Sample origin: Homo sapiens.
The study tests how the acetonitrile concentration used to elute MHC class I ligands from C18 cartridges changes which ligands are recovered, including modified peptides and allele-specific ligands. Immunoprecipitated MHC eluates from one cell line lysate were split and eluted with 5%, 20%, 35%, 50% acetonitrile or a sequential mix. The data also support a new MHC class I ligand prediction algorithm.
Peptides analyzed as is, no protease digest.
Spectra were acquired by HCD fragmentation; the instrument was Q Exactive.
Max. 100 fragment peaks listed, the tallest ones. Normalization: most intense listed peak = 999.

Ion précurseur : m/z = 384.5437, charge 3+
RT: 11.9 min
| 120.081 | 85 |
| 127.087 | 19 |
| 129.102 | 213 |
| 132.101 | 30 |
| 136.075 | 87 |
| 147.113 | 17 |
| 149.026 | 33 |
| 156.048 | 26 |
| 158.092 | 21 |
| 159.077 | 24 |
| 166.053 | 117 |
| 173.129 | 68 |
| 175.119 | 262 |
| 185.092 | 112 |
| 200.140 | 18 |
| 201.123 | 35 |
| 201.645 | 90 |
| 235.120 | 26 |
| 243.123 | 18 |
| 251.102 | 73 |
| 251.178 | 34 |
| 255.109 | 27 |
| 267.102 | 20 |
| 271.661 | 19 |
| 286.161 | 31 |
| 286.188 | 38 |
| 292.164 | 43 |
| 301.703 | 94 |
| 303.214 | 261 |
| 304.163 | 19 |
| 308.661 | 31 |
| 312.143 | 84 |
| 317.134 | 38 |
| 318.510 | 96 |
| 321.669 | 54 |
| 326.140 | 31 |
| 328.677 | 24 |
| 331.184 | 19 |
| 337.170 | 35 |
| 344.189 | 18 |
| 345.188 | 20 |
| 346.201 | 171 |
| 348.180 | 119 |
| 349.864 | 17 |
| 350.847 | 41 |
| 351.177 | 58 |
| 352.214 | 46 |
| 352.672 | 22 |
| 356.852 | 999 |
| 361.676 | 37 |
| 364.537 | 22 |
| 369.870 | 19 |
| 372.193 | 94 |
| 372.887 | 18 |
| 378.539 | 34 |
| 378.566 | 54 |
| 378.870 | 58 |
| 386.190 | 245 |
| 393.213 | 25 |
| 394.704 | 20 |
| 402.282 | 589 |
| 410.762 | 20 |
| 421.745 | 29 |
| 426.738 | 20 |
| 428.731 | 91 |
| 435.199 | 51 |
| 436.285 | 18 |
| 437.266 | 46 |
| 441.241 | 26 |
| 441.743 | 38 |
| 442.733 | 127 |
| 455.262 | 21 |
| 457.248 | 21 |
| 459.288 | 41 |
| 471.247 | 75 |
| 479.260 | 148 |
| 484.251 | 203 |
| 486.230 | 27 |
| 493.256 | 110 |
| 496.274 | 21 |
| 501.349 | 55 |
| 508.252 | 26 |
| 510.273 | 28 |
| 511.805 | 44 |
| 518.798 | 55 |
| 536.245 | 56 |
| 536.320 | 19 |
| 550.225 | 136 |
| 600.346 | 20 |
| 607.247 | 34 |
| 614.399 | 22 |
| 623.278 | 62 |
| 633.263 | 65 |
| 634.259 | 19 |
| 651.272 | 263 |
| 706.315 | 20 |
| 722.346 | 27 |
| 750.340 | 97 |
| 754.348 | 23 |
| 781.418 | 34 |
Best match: DYRDTVVKR
Match confidence: 99%
Next best: none
Mods: none
Elemental formula: C49H82N16O16
Monoisotopic mass: 1150.6095 Da
Precursor mass error: -0.2 ppm
Backbone bonds with an ion: 8 of 8
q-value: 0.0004
Source protein: Metal transporter CNNM3 (CNNM3, Q8NE01)
Residues: 455-463
Taxon: Homo sapiens
Neutral mass: 1150.609 Da
Peaks accounted for: y3 at 402.28, b5 at 651.27, y1 at 175.12, y2 at 303.21, y8+++ at 346.20, b4 at 550.23, b6 at 750.34, y5++ at 301.70, y3++ at 201.65, imm Y at 136.08, a2 at 251.10, b5-H2O at 633.26, a5 at 623.28, precursor-NH3+++ at 378.87, internal YRDT at 536.25, y4 at 501.35, y8++ at 518.80, b3 at 435.20, y7++ at 437.27, b5-H2O++ at 317.13, y2-NH3 at 286.19, precursor-H2O+++ at 378.54, y4++ at 251.18, b5++ at 326.14, a6 at 722.35, y1-NH3 at 158.09, b4-NH3++ at 267.10